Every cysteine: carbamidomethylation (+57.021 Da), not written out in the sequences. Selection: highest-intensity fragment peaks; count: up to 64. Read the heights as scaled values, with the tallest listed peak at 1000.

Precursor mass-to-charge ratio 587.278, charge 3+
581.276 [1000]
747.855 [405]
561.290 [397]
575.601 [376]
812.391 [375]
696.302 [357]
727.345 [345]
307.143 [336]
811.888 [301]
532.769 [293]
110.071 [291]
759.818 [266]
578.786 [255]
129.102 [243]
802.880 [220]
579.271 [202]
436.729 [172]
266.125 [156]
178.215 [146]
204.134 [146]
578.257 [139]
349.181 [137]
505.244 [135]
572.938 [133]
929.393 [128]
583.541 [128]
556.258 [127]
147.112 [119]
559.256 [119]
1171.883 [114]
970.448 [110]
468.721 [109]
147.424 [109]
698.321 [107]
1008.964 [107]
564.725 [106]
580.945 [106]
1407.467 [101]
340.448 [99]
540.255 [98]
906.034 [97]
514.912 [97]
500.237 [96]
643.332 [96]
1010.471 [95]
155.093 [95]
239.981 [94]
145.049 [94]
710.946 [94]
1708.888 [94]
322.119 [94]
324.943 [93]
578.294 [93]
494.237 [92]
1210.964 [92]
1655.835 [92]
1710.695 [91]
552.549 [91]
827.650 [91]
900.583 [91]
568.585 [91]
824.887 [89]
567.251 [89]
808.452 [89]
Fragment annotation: y1 = 147.112, y2 = 307.143, y5 = 696.302, y8 = 1010.471, y9(2+) = 556.258, y11(2+) = 698.321, y12(2+) = 747.855, y13(2+) = 811.888, b2 = 266.125, b8(2+) = 468.721, b9(2+) = 532.769, b12(2+) = 727.345, y1-H2O = 129.102, y13-H2O(2+) = 802.880, parent-H2O(3+) = 581.276, imm H = 110.071, y13(2+)+i = 812.391
Likeliest peptide: HQVFHTGEKPYECK (confident)
Mods: only the fixed ones
Chemical formula: C78H114N22O23S
Intensity explained: 45%
Order not fixed by the main ion series: F4-H5, G7-E8, P10-E12

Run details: Experimental condition: run type: standard. Fragmentation | HCD. Material: synthetic peptides.